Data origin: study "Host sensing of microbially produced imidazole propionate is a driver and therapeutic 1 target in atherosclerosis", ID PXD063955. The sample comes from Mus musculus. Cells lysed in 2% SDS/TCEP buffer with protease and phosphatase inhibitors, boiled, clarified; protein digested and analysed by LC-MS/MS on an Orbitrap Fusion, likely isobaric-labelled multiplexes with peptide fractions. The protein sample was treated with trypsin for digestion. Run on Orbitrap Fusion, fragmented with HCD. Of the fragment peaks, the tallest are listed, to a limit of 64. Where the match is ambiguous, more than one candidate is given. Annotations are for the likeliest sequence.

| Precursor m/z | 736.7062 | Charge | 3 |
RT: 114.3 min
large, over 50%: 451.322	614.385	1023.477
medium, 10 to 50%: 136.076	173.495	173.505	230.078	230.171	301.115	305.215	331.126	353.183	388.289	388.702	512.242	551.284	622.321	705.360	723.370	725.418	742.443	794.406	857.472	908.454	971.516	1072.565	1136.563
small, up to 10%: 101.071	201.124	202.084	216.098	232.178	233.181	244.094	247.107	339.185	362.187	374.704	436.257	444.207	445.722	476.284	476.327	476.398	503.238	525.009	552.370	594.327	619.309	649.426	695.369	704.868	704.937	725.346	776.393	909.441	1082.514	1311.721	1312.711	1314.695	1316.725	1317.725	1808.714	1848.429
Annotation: y1 = 451.322, y2 = 614.385, y3 = 742.443, y4 = 857.472, y5 = 971.516, y6 = 1072.565, b1 = 436.257, b2 = 551.284, b3 = 622.321, b4 = 723.370, b5 = 794.406, b6 = 908.454, b7 = 1023.477, b8 = 1136.563, y3-NH3 = 725.418, b4-H2O = 705.360, b5-H2O = 776.393, a3 = 594.327, internal ND-CO = 202.084, internal TN = 216.098, internal ND = 230.078, internal DQ = 244.094, internal AND = 301.115, internal TND = 331.126, imm Q = 101.071, imm Y = 136.076, whole tag = 305.215
Ranking:
1. [+304.2071]-MDATANDITNDQYK[+304.2071] (99%)
Molecular formula: C81[13C]14H152N20[15N]4O33S
Monoisotopic mass: 2207.1025 Da
Explained intensity: 64%
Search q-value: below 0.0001
Protein match: Protein disulfide-isomerase A4 (Pdia4, P08003)
Residues: 576-589
Order not shown by the fragments: none